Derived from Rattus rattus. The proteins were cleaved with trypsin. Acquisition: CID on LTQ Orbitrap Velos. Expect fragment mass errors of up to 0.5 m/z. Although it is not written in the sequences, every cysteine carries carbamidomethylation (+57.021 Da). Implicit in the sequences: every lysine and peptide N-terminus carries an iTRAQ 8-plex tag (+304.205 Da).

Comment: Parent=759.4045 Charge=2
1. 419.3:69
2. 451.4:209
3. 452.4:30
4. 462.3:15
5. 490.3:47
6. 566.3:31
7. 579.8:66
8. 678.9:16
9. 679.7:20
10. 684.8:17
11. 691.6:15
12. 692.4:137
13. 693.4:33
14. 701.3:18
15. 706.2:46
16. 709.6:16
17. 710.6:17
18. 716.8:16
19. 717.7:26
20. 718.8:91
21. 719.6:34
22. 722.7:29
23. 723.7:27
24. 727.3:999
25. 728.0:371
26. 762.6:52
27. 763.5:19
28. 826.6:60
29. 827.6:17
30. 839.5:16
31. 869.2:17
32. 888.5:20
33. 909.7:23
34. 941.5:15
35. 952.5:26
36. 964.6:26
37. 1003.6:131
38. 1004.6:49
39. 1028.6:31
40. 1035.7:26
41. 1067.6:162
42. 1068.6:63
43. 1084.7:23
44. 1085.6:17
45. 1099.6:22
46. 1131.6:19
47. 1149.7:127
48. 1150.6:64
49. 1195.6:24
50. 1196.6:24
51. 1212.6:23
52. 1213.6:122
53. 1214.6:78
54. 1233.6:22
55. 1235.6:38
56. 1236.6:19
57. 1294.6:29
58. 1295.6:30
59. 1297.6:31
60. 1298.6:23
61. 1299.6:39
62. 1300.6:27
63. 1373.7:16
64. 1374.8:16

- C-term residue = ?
  Lysine (K)

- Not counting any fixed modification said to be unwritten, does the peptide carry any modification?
  Yes. On the peptide: oxidation on M5.

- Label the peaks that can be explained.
  - 419.3: b1
- 451.4: y1
- 452.4: y1 M+1
- 462.3: a2
- 490.3: b2
- 566.3: y2
- 692.4: b4
- 693.4: b4 M+1
- 826.6: y4
- 827.6: y4 M+1
- 952.5: b6
- 1028.6: y6
- 1067.6: b7
- 1068.6: b7 M+1
- 1099.6: y7

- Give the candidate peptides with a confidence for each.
  NASDM[+15.9949]IDK (99%)

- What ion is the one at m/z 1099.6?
  That's y7 at m/z 1099.6, in other words the last 7 residues (ASDMIDK), charge 1+.

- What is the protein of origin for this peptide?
  ATP synthase F(1) complex subunit gamma, mitochondrial (Atp5f1c, P35435, Rattus norvegicus), residues 238 to 245 (shared; other genes: 1).

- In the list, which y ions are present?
  y1, y2, y4, y6 and y7.